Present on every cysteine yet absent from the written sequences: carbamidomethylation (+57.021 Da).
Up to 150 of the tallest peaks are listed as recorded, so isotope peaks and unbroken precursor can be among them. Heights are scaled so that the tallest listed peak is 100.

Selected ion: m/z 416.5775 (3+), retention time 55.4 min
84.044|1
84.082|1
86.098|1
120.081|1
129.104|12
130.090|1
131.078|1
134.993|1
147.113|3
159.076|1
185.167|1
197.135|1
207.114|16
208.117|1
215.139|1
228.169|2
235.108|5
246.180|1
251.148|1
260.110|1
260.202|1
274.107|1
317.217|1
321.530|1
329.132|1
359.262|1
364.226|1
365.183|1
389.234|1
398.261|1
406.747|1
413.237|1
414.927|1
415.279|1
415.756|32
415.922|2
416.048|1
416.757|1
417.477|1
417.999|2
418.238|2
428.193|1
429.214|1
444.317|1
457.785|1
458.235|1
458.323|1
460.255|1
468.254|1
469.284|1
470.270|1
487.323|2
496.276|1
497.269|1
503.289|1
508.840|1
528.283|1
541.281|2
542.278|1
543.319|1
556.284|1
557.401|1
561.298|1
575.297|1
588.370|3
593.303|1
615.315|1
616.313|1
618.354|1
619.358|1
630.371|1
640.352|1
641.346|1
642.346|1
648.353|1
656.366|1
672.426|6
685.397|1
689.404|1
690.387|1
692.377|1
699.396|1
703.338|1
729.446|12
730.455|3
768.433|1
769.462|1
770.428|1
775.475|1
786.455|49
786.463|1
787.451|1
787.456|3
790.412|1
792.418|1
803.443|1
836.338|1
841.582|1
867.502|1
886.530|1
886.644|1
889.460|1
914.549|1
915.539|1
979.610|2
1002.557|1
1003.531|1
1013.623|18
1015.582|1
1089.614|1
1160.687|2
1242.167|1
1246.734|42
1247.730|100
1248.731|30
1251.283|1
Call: SFVKPACVIVK
Chance of being right: 0.99
Formula: C58H98N14O14S
Monoisotopic mass: 1246.7108 Da
Error: -0.1 ppm
Share of listed intensity explained: 30%
Bonds covered: 8 of 10
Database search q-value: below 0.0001
Protein's organism: Pseudomonas fluorescens
Observed mass: 1246.711 Da
Peak annotations: 147.113: y1, 246.180: y2, 359.262: y3, 689.404: y6, 786.455: y7, 914.549: y8, 1013.623: y9, 1160.687: y10, 235.108: b2, 889.460: b8, 1002.557: b9, 129.104: y1-H2O, 207.114: a2, 541.281: int(PACVI), 640.352: int(PACVIV), 84.082: imm K-NH3, 86.098: imm L/I, 120.081: imm F, 208.117: a2 iso1, 787.451: y7 iso1, 787.456: y7 iso1

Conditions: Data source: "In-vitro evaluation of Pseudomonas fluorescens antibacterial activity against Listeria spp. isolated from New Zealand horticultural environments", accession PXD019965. Sampled organism(s): Pseudomonas fluorescens. Recorded for this sample: material: cells; medium: BHI broth; time: 24 h growth; extract: whole-cell lysate, tryptic digest. The sample was digested using trypsin. Run on TripleTOF 6600.